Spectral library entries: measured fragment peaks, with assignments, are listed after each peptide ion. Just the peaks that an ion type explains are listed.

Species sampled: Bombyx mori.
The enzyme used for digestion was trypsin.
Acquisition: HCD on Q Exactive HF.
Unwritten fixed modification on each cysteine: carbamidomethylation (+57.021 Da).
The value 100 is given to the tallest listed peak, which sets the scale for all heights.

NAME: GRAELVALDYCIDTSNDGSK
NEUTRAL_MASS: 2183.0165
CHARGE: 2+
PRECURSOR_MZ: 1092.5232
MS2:
129.103=52 "y1-H2O"
130.087=21 "y1-NH3"
136.076=39 "Y immonium"
147.113=34 "y1"
234.146=19 "y2"
291.167=78 "y3"
406.195=22 "y4"
414.211=16 "b4"
520.238=20 "y5"
527.295=14 "b5"
607.270=26 "y6"
626.364=28 "b6"
697.402=22 "b7"
708.318=53 "y7"
810.486=28 "b8"
823.345=31 "y8"
925.514=100 "b9"
1083.515=27 "precursor-H2O 2+"
1084.013=45 "precursor-NH3 2+"
1248.610=20 "b11"
1259.524=35 "y11"
1333.704=23 "a12"
1361.696=20 "b12"
1476.719=63 "b13"
1558.674=15 "y14"
1893.871=28 "b17"
Match confidence: 0.99

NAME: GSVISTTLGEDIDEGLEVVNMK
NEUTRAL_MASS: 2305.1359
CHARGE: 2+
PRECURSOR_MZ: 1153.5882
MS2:
129.103=67 "y1-H2O"
147.113=44 "y1"
226.120=100 "b3-H2O"
244.130=34 "b3"
357.215=26 "b4"
392.197=70 "y3"
491.266=57 "y4"
590.336=35 "y5"
719.379=35 "y6"
889.490=26 "y8"
1133.557=42 "y10"
1134.563=43 "y10 13C"
1361.666=29 "y12"
1362.670=42 "y12 13C"
1547.733=60 "y14"
Match confidence: 0.99